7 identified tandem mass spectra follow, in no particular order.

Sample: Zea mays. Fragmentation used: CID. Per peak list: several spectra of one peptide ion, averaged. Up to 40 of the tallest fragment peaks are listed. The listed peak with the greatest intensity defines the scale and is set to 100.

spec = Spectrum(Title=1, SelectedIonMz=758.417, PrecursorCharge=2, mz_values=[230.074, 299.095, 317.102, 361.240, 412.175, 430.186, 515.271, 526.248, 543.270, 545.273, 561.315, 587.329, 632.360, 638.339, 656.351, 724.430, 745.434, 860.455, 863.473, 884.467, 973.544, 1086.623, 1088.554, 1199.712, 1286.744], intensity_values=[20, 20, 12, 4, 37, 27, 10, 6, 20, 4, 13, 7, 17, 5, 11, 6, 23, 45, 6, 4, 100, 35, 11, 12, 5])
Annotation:
  230.074 b2
  299.095 b3-H2O
  317.102 b3
  361.240 y3
  412.175 b4-H2O
  430.186 b4
  515.271 a5
  526.248 b5-NH3
  543.270 b5
  561.315 y5
  632.360 y6
  638.339 b6-H2O
  656.351 b6
  745.434 y7
  860.455 y8
  884.467 b8
  973.544 y9
  1086.623 y10
  1199.712 y11
  1286.744 y12
Proposed peptides:
* NDSLILDLAEALTK (firm)
Formula: C66H114N16O24

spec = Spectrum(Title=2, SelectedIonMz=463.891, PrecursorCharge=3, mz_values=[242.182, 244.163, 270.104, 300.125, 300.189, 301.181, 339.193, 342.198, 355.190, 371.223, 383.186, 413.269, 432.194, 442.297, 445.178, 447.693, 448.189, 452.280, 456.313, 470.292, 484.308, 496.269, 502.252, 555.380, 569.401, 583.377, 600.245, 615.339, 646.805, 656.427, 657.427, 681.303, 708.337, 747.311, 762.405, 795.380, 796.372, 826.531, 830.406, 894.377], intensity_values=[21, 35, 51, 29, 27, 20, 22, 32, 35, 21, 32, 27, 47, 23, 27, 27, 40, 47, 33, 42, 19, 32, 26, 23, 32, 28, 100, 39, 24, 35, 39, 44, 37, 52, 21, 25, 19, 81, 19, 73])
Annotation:
  270.104 b3
  300.125 y3
  342.198 internal DLL
  355.190 a4
  383.186 b4
  432.194 internal FFH
  445.178 y4-H2O
  447.693 y7^2
  448.189 internal FHY
  496.269 b5
  600.245 y5
  646.805 y11^2
  747.311 y6
  894.377 y7
Proposed peptides:
* PGDLLFFHYSGH (firm)
Formula: C67H88N16O17

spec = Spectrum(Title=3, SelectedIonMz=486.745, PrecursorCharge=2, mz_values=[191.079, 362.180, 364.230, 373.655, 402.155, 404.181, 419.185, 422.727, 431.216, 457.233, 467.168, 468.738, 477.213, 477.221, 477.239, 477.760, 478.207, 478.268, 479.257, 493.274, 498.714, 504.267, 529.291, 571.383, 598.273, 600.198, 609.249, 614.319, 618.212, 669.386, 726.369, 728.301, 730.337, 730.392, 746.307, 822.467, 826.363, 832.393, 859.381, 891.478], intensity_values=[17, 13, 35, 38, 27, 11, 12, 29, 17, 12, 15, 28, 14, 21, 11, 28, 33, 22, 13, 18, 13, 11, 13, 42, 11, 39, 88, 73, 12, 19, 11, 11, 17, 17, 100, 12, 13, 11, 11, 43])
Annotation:
  364.230 b3
  373.655 y6^2
  478.207 y4
  609.249 y5
  728.301 y6-H2O
  746.307 y6
  826.363 b7
  859.381 y7
Proposed peptides:
* LIHMSEDK (firm)
Formula: C41H69N11O14S

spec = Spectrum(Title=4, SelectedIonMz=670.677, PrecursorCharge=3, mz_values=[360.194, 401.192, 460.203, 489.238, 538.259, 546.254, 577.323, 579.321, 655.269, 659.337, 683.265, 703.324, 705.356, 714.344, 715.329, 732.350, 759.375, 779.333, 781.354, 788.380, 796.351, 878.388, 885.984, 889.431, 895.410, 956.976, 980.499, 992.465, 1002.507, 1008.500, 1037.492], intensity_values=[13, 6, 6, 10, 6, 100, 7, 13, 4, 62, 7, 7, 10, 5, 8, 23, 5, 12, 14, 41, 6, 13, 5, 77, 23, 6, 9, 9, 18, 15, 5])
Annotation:
  360.194 y3
  401.192 internal TELG
  489.238 y4
  538.259 internal NFYL
  546.254 y5
  659.337 y6
  714.344 b6-H2O
  715.329 b6-NH3
  732.350 b6
  788.380 y7
  878.388 b7-NH3
  889.431 y8
  895.410 b7
  980.499 a8
  1002.507 y9
  1008.500 b8
Proposed peptides:
* LVEENFYLITELGEQGR (firm)
Formula: C90H140N22O30

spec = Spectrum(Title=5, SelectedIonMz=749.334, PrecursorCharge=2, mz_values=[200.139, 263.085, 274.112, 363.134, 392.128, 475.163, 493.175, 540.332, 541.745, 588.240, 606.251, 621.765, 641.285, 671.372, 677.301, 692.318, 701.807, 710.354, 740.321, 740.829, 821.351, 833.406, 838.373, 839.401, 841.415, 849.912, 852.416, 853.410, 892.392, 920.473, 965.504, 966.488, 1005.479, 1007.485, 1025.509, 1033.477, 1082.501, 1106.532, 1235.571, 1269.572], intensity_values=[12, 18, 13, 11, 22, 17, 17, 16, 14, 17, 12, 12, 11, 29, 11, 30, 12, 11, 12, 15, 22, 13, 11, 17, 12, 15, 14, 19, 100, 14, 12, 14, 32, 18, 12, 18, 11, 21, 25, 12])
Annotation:
  263.085 b2
  392.128 b3
  475.163 b4-H2O
  493.175 b4
  588.240 b5-H2O
  606.251 b5
  677.301 b6
  692.318 y5
  740.321 precursor-H2O^2
  740.829 precursor-NH3^2
  821.351 y6
  892.392 y7
  1005.479 y8
  1106.532 y9
  1235.571 y10
Proposed peptides:
* MMETIAEWETEK (firm)
Formula: C64H100N14O23S2

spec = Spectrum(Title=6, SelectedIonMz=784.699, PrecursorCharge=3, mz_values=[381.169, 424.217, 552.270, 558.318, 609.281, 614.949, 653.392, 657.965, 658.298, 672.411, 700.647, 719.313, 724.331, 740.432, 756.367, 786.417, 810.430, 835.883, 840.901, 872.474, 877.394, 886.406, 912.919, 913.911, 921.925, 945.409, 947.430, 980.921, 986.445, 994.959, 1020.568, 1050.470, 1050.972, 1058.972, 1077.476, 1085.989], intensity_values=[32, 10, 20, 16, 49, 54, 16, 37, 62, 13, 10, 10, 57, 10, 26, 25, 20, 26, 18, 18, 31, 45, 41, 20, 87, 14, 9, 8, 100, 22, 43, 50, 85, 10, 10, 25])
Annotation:
  381.169 y3
  558.318 b5
  653.392 b6-H2O
  835.883 b15^2
  872.474 b8
  877.394 b16-H2O^2
  886.406 b16^2
  912.919 b17-H2O^2
  921.925 b17^2
  986.445 b18^2
  1050.470 b19^2
  1050.972 b19^2 isotope
  1077.476 b20-NH3^2
  1085.989 b20^2
Proposed peptides:
* PIIFSLSNPTSHSEC[+57.0215]TAEQAY (good)
Formula: C102H154N26O36S

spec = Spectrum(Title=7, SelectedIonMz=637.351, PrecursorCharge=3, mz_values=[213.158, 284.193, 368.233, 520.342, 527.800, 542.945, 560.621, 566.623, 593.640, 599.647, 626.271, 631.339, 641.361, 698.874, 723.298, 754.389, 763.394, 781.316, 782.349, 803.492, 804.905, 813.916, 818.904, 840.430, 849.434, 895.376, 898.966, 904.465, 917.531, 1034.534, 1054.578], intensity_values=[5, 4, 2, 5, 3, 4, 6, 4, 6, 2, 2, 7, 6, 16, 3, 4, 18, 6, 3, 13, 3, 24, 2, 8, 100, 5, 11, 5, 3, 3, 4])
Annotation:
  213.158 b2
  284.193 b3
  520.342 y4
  527.800 y9^2
  542.945 y15^3
  566.623 y16^3
  599.647 y17^3
  631.339 precursor-H2O^3
  641.361 y12^2
  698.874 y13^2
  754.389 y14-H2O^2
  763.394 y14^2
  803.492 y7
  804.905 y15-H2O^2
  813.916 y15^2
  840.430 y16-H2O^2
  849.434 y16^2
  898.966 y17^2
  917.531 y8
Proposed peptides:
* LVATEN[+0.9840]GGLHNPSVLLFK (firm)
Formula: C87H140N22O26